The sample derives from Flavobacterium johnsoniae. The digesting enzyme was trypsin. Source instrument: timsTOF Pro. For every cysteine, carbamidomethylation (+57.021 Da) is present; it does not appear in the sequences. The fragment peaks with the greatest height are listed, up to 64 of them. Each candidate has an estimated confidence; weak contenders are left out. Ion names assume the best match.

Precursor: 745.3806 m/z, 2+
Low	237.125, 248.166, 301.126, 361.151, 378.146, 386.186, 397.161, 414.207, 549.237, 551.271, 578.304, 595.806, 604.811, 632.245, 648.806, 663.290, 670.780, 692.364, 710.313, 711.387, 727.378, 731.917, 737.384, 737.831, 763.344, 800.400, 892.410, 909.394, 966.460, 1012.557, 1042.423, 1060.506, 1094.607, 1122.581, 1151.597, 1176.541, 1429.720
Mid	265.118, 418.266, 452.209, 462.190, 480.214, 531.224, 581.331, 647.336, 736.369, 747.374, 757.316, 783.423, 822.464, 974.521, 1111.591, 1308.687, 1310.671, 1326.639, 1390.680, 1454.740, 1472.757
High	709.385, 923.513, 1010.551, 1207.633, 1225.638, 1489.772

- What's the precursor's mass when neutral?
  Subtract 1.00728 from the m/z and multiply the result by 2: 1488.747 Da.

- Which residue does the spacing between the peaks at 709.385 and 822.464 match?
  The gap comes to 113.079. The residue that fits is leucine or isoleucine (L/I), residue mass 113.084.

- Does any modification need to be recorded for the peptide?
  No reportable modification.

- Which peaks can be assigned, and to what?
  y4 (418.266), y5 (581.331), y6 (709.385), y7 (822.464), y8 (923.513), y9 (1010.551), y10 (1111.591), y11 (1225.638), b2 (265.118), b4 (480.214), y6-NH3 (692.364), y11-H2O (1207.633), y11-NH3++ (604.811), y12-H2O (1308.687), b3-H2O (361.151), b4-H2O (462.190), b5-H2O (549.237), b8-NH3 (892.410), b12-NH3 (1326.639), a2 (237.125), precursor-H2O++ (736.369)

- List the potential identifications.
  * YTNTSTIQYGLTK | firm